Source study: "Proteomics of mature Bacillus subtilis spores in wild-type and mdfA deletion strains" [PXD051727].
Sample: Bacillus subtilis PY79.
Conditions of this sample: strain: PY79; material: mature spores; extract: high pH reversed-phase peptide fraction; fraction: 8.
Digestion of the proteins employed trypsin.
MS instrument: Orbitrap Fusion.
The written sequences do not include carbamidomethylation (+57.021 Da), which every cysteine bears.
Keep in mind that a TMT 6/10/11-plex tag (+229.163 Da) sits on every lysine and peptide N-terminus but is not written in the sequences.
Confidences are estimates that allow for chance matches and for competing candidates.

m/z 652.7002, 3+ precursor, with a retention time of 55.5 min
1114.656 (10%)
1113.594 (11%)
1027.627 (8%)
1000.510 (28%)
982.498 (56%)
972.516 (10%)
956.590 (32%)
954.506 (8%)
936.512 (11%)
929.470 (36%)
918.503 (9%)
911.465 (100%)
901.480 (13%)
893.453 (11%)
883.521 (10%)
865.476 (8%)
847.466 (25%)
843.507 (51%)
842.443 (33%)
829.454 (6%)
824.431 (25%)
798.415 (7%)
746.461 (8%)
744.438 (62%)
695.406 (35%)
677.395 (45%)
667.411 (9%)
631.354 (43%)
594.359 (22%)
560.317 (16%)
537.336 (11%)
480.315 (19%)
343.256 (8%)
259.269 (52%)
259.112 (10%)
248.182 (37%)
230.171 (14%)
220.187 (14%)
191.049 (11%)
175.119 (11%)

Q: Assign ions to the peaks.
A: 175.119: y1 +R, 560.317: y5, 631.354: y6 +A, 744.438: y7 +I, 843.507: y8 +V, 956.590: y9 +L, 1027.627: y10 +A, 1114.656: y11 +S, 343.256: b1 +L, 480.315: b2 +H, 537.336: b3 +G, 594.359: b4 +G, 695.406: b5 +T, 842.443: b6 +M[+15.9949], 929.470: b7 +S, 1000.510: b8 +A, 1113.594: b9 +L, 798.415: y16-H2O^2, 677.395: b5-H2O, 824.431: b6-H2O, 865.476: b7-CH4SO, 911.465: b7-H2O, 936.512: b8-CH4SO, 982.498: b8-H2O, 667.411: a5, 901.480: a7, 972.516: a8, 230.171: cleaved tag

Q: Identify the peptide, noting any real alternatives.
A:
1. LHGGTM[+15.9949]SALVIASQAVR	0.99

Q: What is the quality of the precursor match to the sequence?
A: Compared with the calculated m/z (652.7015), the error amounts to -1.9 ppm.

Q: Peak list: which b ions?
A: b1, b2, b3, b4, b5, b6, b7, b8 and b9.

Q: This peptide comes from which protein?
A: Uncharacterized zinc-type alcohol dehydrogenase-like protein AdhB (adhB, O06012), residues 273 to 289.